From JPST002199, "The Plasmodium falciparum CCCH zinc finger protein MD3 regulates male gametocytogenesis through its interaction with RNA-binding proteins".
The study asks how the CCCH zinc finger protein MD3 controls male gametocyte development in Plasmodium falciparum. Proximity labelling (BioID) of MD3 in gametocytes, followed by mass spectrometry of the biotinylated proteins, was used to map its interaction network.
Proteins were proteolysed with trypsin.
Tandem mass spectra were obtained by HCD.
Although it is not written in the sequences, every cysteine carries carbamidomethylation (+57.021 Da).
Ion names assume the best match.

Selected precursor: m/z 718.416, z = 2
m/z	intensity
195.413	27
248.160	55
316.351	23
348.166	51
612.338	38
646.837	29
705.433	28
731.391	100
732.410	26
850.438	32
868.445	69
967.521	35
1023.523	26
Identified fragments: y2 248.160; y11(2+) 612.338; b6 705.433; y7 731.391; y8-H2O 850.438; y8 868.445; y9 967.521
Candidate: VLKQVHPETGVTK
Conf.: 90%
Formula: C64H110N18O19